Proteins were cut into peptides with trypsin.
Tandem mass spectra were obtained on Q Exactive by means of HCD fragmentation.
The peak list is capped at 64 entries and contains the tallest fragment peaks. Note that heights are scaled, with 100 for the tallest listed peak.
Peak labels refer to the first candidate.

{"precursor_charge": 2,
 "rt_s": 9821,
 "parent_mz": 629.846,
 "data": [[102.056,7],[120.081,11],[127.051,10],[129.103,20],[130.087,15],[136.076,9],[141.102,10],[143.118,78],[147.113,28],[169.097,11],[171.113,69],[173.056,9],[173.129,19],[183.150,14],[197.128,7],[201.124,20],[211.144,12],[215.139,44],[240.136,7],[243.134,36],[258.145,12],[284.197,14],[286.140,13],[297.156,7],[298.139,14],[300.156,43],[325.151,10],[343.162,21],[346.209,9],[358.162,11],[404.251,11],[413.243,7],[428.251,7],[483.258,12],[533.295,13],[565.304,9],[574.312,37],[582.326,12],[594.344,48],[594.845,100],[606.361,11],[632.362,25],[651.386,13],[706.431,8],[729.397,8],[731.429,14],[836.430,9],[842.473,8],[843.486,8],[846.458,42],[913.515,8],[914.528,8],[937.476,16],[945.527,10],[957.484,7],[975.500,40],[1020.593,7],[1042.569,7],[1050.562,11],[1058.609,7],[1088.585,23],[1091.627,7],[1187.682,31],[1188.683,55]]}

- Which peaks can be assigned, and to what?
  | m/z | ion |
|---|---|
| 147.113 | y1+ +K |
| 404.251 | y4+ +SAV |
| 533.295 | y5+ +E |
| 632.362 | y6+ +V |
| 731.429 | y7+ +V |
| 846.458 | y8+ +D |
| 975.500 | y9+ +E |
| 1088.585 | y10+ +L |
| 171.113 | b2+ +GI |
| 284.197 | b3+ +L |
| 413.243 | b4+ +E |
| 129.103 | y1-H2O+ |
| 130.087 | y1-NH3+ |
| 957.484 | y9-H2O+ |
| 143.118 | a2+ |
| 240.136 | int. SAV-H2O |
| 258.145 | int. SAV |
| 358.162 | int. LED |
| 102.056 | imm. E |

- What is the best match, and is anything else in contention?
  GILEDVVESAVK
Estimated probability: 99%

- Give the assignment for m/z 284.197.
  m/z: 284.197 | Ion: b3+ | Description: the first 3 residues (GIL), charge 1+

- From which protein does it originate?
  ARF guanine nucleotide exchange factor 2 (ARFGEF2, A0A8V0ZYW9, Gallus gallus), residues 292 to 303.

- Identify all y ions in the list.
  y1, y4, y5, y6, y7, y8, y9 and y10.